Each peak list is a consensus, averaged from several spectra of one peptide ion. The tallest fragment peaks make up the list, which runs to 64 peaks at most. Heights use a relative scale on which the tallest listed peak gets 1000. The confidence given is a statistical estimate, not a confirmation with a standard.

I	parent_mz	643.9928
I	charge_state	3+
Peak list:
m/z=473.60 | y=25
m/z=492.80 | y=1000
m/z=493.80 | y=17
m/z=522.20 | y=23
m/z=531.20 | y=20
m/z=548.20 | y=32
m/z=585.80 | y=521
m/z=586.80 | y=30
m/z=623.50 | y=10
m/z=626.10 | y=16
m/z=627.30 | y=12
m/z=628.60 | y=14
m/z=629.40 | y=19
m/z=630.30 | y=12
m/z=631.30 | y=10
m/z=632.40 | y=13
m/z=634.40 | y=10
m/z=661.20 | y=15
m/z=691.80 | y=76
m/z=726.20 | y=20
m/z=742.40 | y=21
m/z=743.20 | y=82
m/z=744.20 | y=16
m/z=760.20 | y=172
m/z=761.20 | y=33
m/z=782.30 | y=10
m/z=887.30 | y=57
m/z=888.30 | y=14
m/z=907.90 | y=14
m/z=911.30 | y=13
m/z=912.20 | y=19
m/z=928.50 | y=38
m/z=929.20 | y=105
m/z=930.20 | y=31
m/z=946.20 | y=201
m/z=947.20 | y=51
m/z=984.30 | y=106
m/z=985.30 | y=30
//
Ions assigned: y_7 = 887.30, y_8 = 984.30, y_8^2 = 492.80, y_9^2 = 585.80, b_5 = 548.20, b_7 = 760.20, b_8 = 946.20, b_8^2 = 473.60, b_9^2 = 522.20, b_7-NH3 = 743.20, b_7-NH3+i = 744.20, b_7+i = 761.20, y_7+i = 888.30, b_8+i = 947.20, y_8+i = 985.30
Potential peptides:
1. TNANFLVWPPC[+57.0215]VEVQR, 0.90
Monoisotopic mass: 1928.9567 Da | Bonds covered: 4 of 15 | Protein match: Platelet-derived growth factor subunit B (PDGFB, P01127) | Species: Homo sapiens | Order not shown by the fragments: T1-F5, L6-V7, P10-R16

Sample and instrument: Material from Homo sapiens was analysed. Dissociation method: CID. Fragment m/z values are accurate only to about 0.5.